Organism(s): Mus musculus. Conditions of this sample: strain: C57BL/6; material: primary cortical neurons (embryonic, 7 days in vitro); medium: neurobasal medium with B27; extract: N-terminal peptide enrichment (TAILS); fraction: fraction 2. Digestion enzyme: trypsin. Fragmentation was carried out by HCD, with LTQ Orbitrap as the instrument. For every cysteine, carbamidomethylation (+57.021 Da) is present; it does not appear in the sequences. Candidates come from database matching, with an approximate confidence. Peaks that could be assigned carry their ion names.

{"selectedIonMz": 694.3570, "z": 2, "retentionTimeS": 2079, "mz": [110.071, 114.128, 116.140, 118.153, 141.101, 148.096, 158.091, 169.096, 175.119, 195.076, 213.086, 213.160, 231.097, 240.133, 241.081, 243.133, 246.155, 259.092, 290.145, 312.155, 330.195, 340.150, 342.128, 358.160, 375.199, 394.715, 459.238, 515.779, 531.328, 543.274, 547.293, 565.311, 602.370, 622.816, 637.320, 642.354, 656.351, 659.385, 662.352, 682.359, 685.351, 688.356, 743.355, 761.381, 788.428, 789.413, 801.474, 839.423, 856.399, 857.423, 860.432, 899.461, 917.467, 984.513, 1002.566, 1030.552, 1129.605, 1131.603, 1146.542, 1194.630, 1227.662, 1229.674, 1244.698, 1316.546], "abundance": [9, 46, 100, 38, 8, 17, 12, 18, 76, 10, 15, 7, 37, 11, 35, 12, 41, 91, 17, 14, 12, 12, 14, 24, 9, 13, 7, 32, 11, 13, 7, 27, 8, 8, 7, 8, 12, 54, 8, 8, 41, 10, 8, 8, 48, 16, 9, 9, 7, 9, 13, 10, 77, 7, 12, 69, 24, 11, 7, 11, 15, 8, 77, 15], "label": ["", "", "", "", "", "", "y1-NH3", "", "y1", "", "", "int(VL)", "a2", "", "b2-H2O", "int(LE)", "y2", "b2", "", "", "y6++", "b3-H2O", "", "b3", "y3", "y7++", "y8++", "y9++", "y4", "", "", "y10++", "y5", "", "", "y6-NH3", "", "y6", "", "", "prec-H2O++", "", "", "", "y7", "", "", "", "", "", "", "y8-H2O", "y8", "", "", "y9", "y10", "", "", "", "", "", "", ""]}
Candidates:
#1 EEVLEEGAK[Dimethyl]EAR	90%
Modifications: dimethylation on K9 | Molecular formula: C58H98N16O23 | Mass error: +0.3 ppm | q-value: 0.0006 | Precursor neutral mass: 1386.699 Da | Residues the ladder does not order: none